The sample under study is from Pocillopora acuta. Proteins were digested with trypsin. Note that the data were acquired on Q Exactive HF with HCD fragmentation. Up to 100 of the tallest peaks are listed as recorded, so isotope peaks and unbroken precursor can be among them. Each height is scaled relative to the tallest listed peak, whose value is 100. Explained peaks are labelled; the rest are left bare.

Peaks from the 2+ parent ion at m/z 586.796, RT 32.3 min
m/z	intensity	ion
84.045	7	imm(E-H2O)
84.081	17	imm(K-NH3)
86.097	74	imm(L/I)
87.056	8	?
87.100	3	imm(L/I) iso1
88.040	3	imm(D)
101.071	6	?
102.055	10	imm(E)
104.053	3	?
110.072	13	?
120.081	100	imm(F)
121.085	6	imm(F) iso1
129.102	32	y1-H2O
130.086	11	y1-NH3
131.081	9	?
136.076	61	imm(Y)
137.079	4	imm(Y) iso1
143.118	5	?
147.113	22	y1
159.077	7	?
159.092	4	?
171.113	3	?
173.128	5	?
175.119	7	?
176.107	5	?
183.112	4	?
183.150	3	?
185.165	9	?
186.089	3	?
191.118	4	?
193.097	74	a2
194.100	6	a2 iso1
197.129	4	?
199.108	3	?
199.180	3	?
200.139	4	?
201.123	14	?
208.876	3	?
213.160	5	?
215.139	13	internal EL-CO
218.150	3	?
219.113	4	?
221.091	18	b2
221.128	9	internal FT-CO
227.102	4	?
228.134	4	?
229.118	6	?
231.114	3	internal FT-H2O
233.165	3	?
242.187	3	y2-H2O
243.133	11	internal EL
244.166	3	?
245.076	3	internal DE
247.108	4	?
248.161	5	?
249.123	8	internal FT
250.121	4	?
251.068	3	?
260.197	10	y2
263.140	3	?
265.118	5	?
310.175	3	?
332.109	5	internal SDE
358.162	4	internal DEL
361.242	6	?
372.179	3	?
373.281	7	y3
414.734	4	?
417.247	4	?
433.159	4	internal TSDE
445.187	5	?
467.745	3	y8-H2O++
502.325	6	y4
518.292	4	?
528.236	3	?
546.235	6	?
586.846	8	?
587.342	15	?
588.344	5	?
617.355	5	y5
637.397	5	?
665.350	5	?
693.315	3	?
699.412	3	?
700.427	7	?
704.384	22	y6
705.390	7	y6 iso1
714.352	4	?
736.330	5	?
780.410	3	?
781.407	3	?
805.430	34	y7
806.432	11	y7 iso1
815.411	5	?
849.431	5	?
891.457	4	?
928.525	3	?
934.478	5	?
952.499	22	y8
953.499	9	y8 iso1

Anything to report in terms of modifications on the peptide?
No reportable modification.

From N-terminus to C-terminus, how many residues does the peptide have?
The peptide has 10 residues.

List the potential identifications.
GYFTSDELLK 0.99

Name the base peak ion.
You are looking at imm(F) at m/z 120.081, which corresponds to the immonium ion of phenylalanine.